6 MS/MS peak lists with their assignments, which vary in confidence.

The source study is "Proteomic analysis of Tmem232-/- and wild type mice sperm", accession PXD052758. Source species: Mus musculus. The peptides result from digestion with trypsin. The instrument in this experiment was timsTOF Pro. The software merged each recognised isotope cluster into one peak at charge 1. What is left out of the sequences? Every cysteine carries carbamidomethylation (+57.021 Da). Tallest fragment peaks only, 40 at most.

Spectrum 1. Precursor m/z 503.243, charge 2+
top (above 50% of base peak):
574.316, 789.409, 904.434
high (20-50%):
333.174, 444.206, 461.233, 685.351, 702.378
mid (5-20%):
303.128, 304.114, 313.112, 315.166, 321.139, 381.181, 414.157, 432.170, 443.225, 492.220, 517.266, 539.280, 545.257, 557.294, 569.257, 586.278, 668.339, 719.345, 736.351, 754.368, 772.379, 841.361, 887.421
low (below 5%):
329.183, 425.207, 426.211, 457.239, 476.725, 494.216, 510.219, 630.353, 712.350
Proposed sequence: TDSQLQEGK, confident, 99%
Species: Mus musculus
Identified fragments: 304.114 (b3); 315.166 (y3-H2O); 329.183 (internal-SQL); 333.174 (y3); 414.157 (b4-H2O); 432.170 (b4); 443.225 (y4-H2O); 444.206 (y4-NH3); 457.239 (internal-SQLQ); 461.233 (y4); 545.257 (b5); 557.294 (y5-NH3); 574.316 (y5); 685.351 (y6-NH3); 702.378 (y6); 772.379 (y7-NH3); 789.409 (y7); 841.361 (b8-H2O); 887.421 (y8-NH3); 904.434 (y8)

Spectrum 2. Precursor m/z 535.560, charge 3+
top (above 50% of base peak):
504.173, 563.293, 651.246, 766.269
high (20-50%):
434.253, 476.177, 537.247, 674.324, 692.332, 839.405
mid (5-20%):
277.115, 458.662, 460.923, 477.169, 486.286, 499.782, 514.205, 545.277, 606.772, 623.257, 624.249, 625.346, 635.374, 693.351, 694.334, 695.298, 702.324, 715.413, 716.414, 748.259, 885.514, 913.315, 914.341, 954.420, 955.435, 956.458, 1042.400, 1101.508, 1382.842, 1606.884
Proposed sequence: M(ox)TGSE(-h2o)FDFEEMKR, leaning, 70%; else M(ox)T(-h2o)GSEFDFEEMKR, doubtful, 10%; else M(ox)TGS(-h2o)EFDFEEMKR, doubtful, 10%
The doubt is over which residue is modified.
Species: Mus musculus
Identified fragments under the best match: 277.115 (internal-FE); 434.253 (y3); 476.177 (a5); 504.173 (b5); 545.277 (y4-H2O); 563.293 (y4); 606.772 (y9++); 651.246 (b6); 674.324 (y5-H2O); 692.332 (y5); 748.259 (b7-H2O); 766.269 (b7); 839.405 (y6); 954.420 (y7); 1042.400 (b9); 1101.508 (y8)

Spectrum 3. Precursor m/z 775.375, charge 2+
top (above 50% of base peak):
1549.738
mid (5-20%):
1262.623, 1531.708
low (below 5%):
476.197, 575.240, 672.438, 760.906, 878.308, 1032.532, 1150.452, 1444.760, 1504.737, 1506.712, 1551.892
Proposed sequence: ATDCVGHDVATLLR, carrying a sodium ion in place of a proton (+21.982 Da) at an undetermined site, tentative, 40%; else something unlisted, tentative, 60%
Identified fragments: 575.240 (b11++); 672.438 (y6); 878.308 (b8); 1549.738 (precursor)

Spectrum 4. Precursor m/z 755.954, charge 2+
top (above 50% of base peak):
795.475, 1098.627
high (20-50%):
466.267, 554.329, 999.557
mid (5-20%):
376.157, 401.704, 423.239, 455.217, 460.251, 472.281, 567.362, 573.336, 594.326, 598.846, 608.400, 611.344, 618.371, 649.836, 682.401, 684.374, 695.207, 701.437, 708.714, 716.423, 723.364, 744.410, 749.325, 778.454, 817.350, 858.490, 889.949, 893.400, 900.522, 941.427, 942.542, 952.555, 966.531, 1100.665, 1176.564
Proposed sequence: QIQIAQLFGVPVVV, leaning, 75%; else something unlisted, doubtful, 25%
Identified fragments: 466.267 (b4-NH3); 554.329 (b5); 682.401 (b6); 716.423 (y7); 778.454 (b7-NH3); 795.475 (b7); 942.542 (b8); 999.557 (b9); 1098.627 (b10)

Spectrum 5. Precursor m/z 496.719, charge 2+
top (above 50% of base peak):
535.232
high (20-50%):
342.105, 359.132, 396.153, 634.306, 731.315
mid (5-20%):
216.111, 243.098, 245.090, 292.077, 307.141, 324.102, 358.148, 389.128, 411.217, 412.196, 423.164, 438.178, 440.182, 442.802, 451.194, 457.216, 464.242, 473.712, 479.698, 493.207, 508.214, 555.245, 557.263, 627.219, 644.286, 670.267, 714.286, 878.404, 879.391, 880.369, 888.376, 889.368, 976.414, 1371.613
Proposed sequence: NFN(-nh3)VPMCK, leaning, 70%; else something unlisted, doubtful, 30%
Identified fragments: 245.090 (b2-NH3); 292.077 (internal-MC); 307.141 (y2); 342.105 (b3-NH3); 359.132 (b3); 389.128 (internal-PMC); 438.178 (y3); 535.232 (y4); 634.306 (y5); 714.286 (y6-NH3); 731.315 (y6)

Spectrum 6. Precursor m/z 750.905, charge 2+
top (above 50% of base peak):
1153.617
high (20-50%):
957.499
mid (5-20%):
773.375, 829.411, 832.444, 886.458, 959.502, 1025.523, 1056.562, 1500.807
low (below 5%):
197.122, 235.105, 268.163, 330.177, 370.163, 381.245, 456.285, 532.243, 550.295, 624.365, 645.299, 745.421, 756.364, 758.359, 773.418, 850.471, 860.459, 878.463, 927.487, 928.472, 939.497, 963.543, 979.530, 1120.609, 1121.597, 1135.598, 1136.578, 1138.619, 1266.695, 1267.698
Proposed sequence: FSIPVALQLESFK with a sodium ion in place of a proton (+21.982 Da); the site is not settled, fairly confident, 90%
Species: Mus musculus
Identified fragments: 235.105 (b2); 268.163 (internal-PVA); 330.177 (b3-H2O); 381.245 (internal-IPVA); 773.375 (y6); 886.458 (y7); 939.497 (y8-H2O); 957.499 (y8); 1056.562 (y9); 1120.609 (b10); 1135.598 (y10-H2O); 1136.578 (y10-NH3); 1153.617 (y10); 1266.695 (y11)